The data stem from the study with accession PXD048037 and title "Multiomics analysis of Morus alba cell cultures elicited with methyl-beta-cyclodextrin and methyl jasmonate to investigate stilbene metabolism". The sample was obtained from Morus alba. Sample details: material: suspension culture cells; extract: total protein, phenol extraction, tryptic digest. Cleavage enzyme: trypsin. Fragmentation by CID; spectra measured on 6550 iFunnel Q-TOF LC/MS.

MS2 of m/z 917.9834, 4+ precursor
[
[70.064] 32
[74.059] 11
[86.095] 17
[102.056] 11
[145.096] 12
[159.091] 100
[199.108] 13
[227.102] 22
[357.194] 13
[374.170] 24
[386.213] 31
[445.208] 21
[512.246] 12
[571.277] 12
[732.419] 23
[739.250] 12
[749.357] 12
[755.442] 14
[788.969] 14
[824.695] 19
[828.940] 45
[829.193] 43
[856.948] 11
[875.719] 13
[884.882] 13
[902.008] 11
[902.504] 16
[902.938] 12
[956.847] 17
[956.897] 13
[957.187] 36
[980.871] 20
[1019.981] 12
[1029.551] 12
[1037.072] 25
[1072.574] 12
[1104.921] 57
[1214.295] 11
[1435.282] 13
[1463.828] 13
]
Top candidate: LGWPEFAPYDAIHVGAAAPEIPQQLIEQLKPGGR (probable)
Modified residues: none
Theoretical neutral mass: 3667.9151 Da
Mass error: -2.9 ppm
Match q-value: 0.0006
Measured neutral mass: 3667.904 Da
Order not shown by the fragments: L1-W3, F6-A7, P8-H13, G15-A18, P19-E20, P22-E27, Q28-K30, P31-R34
Matched peaks: immonium W at 159.091, y(31)(3+) at 1104.921, y(31)(4+) at 828.940, y(31)(4+)+i at 829.193, y(27)(3+)+i at 957.187, immonium P at 70.064, y(4) at 386.213, y(20)(2+) at 1037.072, internal PEF at 374.170, y(13)(2+) at 732.419, internal PE at 227.102, internal PEFA at 445.208, y(27)(3+) at 956.847, immonium L/I at 86.095, y(16)(2+)+i at 902.504, y(14)(2+) at 788.969, y(7) at 755.442, y(13) at 1463.828, b(3) at 357.194, internal PE-28 at 199.108, b(13)(2+) at 749.357, y(29)(3+) at 1029.551, y(30)(3+) at 1072.574, y(16)(2+) at 902.008, immonium E at 102.056